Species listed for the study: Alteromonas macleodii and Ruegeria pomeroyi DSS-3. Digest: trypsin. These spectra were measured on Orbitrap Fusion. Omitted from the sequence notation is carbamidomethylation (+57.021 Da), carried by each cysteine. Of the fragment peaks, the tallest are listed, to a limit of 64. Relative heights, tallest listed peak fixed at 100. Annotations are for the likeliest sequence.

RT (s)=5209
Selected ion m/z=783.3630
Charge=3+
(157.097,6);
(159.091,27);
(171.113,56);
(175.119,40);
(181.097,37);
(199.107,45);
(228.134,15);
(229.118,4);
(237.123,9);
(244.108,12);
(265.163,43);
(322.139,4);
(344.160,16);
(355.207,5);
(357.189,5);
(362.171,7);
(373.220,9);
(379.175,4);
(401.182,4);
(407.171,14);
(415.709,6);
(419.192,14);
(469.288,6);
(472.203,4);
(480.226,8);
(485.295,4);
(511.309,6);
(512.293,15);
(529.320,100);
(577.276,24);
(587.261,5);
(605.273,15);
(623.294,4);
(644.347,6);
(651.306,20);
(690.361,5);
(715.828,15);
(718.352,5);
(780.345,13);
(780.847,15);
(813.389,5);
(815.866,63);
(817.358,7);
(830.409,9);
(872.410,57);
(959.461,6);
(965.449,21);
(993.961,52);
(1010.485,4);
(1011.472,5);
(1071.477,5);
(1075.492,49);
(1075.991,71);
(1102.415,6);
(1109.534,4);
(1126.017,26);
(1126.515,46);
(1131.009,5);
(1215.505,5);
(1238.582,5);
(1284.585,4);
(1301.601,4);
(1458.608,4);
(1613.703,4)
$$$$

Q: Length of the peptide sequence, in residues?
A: 21 residues in total.

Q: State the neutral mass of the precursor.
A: 2347.067 Da, found by subtracting 1.00728 from the m/z and multiplying the difference by 3.

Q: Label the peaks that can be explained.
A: y1 175.119, y4 529.320, y4(2+) 265.163, y5 644.347, y7 830.409, y7(2+) 415.709, y8 959.461, y8(2+) 480.226, y12 1301.601, y12(2+) 651.306, y13(2+) 715.828, y14(2+) 780.345, y15(2+) 815.866, y16(2+) 872.410, y17(2+) 965.449, y18(2+) 993.961, y19(2+) 1075.492, y20(2+) 1126.017, b2 199.107, b3 362.171, b4 419.192, b5 605.273, b6 718.352, y4-H2O 511.309, y4-NH3 512.293, y7-NH3 813.389, y9-NH3 1071.477, y12-NH3 1284.585, y15-NH3 1613.703, b2-H2O 181.097, b3-H2O 344.160, b4-H2O 401.182, b5-H2O 587.261, a2 171.113, a5 577.276, a6 690.361, internal GV 157.097, internal VE 229.118, internal GW 244.108, internal TYG 322.139, internal PTR 355.207, internal GWI 357.189, internal YGW 407.171, imm(W) 159.091, y14(2+) isotope 780.847, y19(2+) isotope 1075.991, y20(2+) isotope 1126.515

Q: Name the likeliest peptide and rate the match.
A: PTYGWIAEEGGVEEGEDPTRR (secure, 99%)